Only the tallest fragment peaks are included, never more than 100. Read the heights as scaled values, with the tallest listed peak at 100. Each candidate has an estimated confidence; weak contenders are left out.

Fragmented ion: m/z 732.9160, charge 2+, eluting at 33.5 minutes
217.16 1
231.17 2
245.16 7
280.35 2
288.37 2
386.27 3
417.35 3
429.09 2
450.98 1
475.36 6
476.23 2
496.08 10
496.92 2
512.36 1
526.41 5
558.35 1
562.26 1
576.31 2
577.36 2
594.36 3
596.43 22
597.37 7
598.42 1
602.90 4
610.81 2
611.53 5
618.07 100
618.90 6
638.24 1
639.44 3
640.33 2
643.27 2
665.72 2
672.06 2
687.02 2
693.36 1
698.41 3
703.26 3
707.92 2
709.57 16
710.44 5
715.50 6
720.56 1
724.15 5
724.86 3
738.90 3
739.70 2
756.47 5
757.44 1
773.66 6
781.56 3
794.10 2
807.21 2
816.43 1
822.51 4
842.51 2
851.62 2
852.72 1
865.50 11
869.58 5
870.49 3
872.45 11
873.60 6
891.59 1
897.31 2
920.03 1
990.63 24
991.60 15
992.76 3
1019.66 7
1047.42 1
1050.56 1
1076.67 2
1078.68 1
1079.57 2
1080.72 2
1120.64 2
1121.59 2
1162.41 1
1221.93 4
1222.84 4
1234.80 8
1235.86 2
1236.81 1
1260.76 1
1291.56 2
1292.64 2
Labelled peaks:
231.17 b2
386.27 y3
475.36 b4
476.23 b4 isotope
496.08 y9^2
596.43 y5
597.37 y5 isotope
618.07 y11^2
643.27 b6
709.57 y6
710.44 y6 isotope
724.15 precursor-18^2
756.47 b7
757.44 b7 isotope
822.51 y7
851.62 b8-18
852.72 b8-18 isotope
869.58 b8
870.49 b8 isotope
990.63 y9
991.60 y9 isotope
1079.57 b10
1080.72 b10 isotope
1234.80 y11
1235.86 y11 isotope
Putative peptide: TEPFPAIIPIPNR (very high, 99%)
Precursor mass error: +2.6 ppm; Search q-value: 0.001; Species: Eubacterium limosum; Precursor neutral mass: 1463.817 Da

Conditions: Sample from Eubacterium limosum. Recorded for this sample: strain: ATCC 8486; material: cells; medium: defined medium with 50 mM proline betaine; treatment: growth substrate proline betaine. The protease used was trypsin. Instrument used: Orbitrap Fusion. MS2 resolution: low (0.5 m/z tolerance).